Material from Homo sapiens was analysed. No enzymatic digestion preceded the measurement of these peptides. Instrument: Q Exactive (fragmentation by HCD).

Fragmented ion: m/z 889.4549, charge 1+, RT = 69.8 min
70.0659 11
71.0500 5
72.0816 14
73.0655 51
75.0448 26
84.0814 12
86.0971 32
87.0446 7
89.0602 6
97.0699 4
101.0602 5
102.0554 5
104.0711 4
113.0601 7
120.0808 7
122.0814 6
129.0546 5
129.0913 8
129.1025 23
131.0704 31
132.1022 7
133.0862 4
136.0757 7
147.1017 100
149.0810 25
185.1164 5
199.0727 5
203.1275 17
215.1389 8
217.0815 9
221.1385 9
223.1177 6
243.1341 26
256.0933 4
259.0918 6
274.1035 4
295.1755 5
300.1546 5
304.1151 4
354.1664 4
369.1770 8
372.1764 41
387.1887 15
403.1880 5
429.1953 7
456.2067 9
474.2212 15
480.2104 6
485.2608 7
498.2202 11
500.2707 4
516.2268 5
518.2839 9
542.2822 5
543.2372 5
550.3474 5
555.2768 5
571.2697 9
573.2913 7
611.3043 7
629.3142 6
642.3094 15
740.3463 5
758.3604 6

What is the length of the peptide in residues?
It has 8 residues.

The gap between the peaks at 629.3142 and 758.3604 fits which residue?
The two peaks differ by 129.0462; this matches glutamate (E), residue mass 129.0426.

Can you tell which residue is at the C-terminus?
Leucine or isoleucine, written L/I.

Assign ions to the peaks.
132.1022: y1; 518.2839: y5; 243.1341: b2; 372.1764: b3; 485.2608: b4; 542.2822: b5; 629.3142: b6; 758.3604: b7; 387.1887: y4-H2O; 500.2707: y5-H2O; 611.3043: b6-H2O; 740.3463: b7-H2O; 215.1389: a2; 256.0933: internal-GSE-H2O; 274.1035: internal-GSE; 300.1546: internal-ELG; 429.1953: internal-EELG; 86.0971: imm L/I; 102.0554: imm E

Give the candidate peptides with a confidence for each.
1. IEELGSEL (confidence 95%)

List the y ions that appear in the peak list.
y1 and y5.

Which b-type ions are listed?
b2, b3, b4, b5, b6 and b7.

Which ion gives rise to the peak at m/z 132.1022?
The peak at m/z 132.1022 comes from y1, that is, the last residue (L), charge 1+.

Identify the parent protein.
DNA polymerase alpha subunit B (POLA2, Q14181), residues 224 to 231.